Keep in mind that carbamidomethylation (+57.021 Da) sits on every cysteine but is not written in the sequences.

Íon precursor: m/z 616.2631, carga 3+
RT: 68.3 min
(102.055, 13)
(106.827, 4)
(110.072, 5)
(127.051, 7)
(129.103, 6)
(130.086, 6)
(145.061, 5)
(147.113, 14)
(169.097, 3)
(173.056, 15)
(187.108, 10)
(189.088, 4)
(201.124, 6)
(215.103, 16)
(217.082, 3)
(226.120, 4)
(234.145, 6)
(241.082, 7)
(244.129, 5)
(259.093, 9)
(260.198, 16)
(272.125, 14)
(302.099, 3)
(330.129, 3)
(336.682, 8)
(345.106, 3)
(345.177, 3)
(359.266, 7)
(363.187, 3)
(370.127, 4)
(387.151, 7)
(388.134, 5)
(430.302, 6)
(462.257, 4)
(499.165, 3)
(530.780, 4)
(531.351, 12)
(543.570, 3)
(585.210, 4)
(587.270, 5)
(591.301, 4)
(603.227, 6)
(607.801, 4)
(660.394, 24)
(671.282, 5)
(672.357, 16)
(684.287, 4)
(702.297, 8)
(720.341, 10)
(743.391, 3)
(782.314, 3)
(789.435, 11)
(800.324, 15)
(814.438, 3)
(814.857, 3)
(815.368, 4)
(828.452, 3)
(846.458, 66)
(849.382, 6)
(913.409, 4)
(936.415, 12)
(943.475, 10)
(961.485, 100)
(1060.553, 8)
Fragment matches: {"y7": 943.475, "b2 +EE": 259.093, "b3 +E": 388.134, "b2-18": 241.082, "b3-18": 370.127, "b4-18": 499.165, "a1": 102.055}
Peptide call: EEEEEEEEEEQPRR (0.40) / TWRFWVCCQCSEK (0.10) / anything else (0.50)
The fragments do not clearly separate these candidates.

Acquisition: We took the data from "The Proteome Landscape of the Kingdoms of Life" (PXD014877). Conditions of this sample: organism: Gallus gallus; fraction: high-pH fraction 7. Cleaved with trypsin. Precursors were fragmented using HCD; instrument: Q Exactive.